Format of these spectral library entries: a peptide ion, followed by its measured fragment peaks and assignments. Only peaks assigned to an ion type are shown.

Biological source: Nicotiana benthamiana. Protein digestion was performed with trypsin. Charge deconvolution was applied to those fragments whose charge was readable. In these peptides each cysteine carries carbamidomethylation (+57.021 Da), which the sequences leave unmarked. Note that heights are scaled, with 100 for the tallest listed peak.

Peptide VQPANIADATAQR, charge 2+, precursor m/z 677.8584
1) 141.102 4 = int. PA-CO
2) 169.097 6 = int. PA
3) 173.092 1 = int. AT
4) 175.119 4 = y1
5) 200.139 3 = a2
6) 211.108 9 = b2-NH3
7) 228.134 19 = b2
8) 283.140 10 = int. PAN
9) 368.229 5 = a4
10) 396.225 5 = b4
11) 467.262 1 = int. PANIA
12) 475.263 2 = y4
13) 546.299 9 = y5
14) 661.325 10 = y6
15) 732.363 26 = y7
16) 845.446 7 = y8
17) 959.489 14 = y9
18) 1030.529 7 = y10
19) 1110.552 3 = y11-NH3
20) 1127.579 100 = y11
21) 1237.629 4 = y12-H2O
How sure: 99%

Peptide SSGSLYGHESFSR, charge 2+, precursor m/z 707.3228
1) 136.076 2 = imm. Y
2) 147.076 3 = a2
3) 157.061 2 = b2-H2O
4) 175.071 5 = b2
5) 175.119 6 = y1
6) 201.123 2 = int. SL
7) 214.082 5 = b3-H2O
8) 232.093 2 = b3
9) 240.134 2 = int. GSL-H2O
10) 258.145 2 = int. GSL
11) 262.151 2 = y2
12) 291.130 2 = a4
13) 301.114 9 = b4-H2O
14) 319.125 9 = b4
15) 404.214 4 = a5
16) 409.219 2 = y3
17) 414.198 8 = b5-H2O
18) 432.210 4 = b5
19) 496.251 9 = y4
20) 625.293 11 = y5
21) 762.353 19 = y6
22) 819.373 52 = y7
23) 918.395 2 = b9
24) 982.437 55 = y8
25) 1095.522 17 = y9
26) 1182.552 10 = y10
27) 1239.574 24 = y11
28) 1326.604 8 = y12
29) 1413.639 100 = precursor
How sure: 99%

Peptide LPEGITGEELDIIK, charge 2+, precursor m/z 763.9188
1) 102.055 2 = imm. E
2) 129.102 6 = y1-H2O
3) 130.086 6 = y1-NH3
4) 147.113 16 = y1
5) 183.149 14 = a2
6) 187.071 2 = int. EG
7) 199.108 6 = int. PE-CO
8) 211.144 13 = b2
9) 227.103 12 = int. PE
10) 227.176 1 = int. II
11) 229.118 1 = int. LD
12) 260.197 11 = y2
13) 284.124 10 = int. PEG
14) 300.153 2 = int. EGI
15) 312.192 1 = a3
16) 340.187 8 = b3
17) 369.213 12 = a4
18) 373.281 6 = y3
19) 397.208 22 = b4
20) 482.297 14 = a5
21) 488.308 4 = y4
22) 498.255 3 = int. PEGIT
23) 510.292 10 = b5
24) 593.330 1 = b6-H2O
25) 601.392 4 = y5
26) 611.340 3 = b6
27) 730.435 5 = y6
28) 797.405 2 = b8
29) 859.476 3 = y7
30) 916.498 26 = y8
31) 926.447 8 = b9
32) 1017.545 62 = y9
33) 1039.523 2 = b10
34) 1130.633 7 = y10
35) 1136.543 2 = b11-H2O
36) 1154.554 26 = b11
37) 1187.651 35 = y11
38) 1249.623 2 = b12-H2O
39) 1267.638 11 = b12
40) 1298.688 6 = y12-H2O
41) 1316.694 30 = y12
42) 1380.725 2 = b13
43) 1395.735 8 = y13-H2O
44) 1413.746 100 = y13
45) 1526.830 92 = precursor
How sure: 99%

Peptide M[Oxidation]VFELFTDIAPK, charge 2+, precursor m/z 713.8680
1) 102.055 4 = imm. E
2) 120.081 26 = imm. F
3) 129.102 7 = y1-H2O
4) 130.086 4 = y1-NH3
5) 147.113 12 = y1
6) 183.113 3 = b2-CH4SO
7) 219.116 100 = a2
8) 244.165 35 = y2
9) 247.111 39 = b2
10) 277.118 10 = int. FE
11) 315.202 19 = y3
12) 330.182 9 = b3-CH4SO
13) 390.202 5 = int. FEL
14) 394.179 39 = b3
15) 428.286 10 = y4
16) 459.224 6 = b4-CH4SO
17) 523.220 17 = b4
18) 543.313 4 = y5
19) 572.309 16 = b5-CH4SO
20) 608.313 4 = a5
21) 636.303 8 = b5
22) 644.361 20 = y6
23) 791.429 53 = y7
24) 1015.549 5 = y9-H2O
How sure: 99%

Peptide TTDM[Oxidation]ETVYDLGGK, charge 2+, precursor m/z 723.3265
1) 129.102 19 = y1-H2O
2) 130.086 28 = y1-NH3
3) 136.075 5 = imm. Y
4) 147.113 13 = y1
5) 175.108 52 = a2
6) 185.092 18 = b2-H2O
7) 186.123 7 = y2-H2O
8) 199.071 10 = int. TD-H2O
9) 201.123 5 = int. TV
10) 203.103 35 = b2
11) 204.134 16 = y2
12) 217.082 6 = int. TD
13) 261.156 55 = y3
14) 263.070 25 = int. DM[Oxidation]
15) 277.085 9 = int. M[Oxidation]E
16) 300.119 20 = b3-H2O
17) 318.129 21 = b3
18) 364.118 5 = int. TDM[Oxidation]
19) 374.240 58 = y4
20) 392.112 11 = int. DM[Oxidation]E
21) 465.165 12 = b4
22) 489.267 36 = y5
23) 493.159 8 = int. TDM[Oxidation]E
24) 530.211 5 = b5-CH4SO
25) 576.195 8 = b5-H2O
26) 594.207 8 = b5
27) 652.329 90 = y6
28) 663.798 4 = y12-H2O^2
29) 672.804 5 = y12^2
30) 673.311 7 = y12^2+i
31) 677.245 8 = b6-H2O
32) 751.398 59 = y7
33) 776.313 6 = b7-H2O
34) 794.323 4 = b7
35) 852.445 100 = y8
36) 963.477 20 = y9-H2O
37) 981.488 78 = y9
38) 1064.526 21 = y10-CH4SO
39) 1110.511 9 = y10-H2O
40) 1128.524 43 = y10
41) 1179.555 48 = y11-CH4SO
42) 1225.542 8 = y11-H2O
43) 1243.550 66 = y11
44) 1280.597 8 = y12-CH4SO
How sure: 99%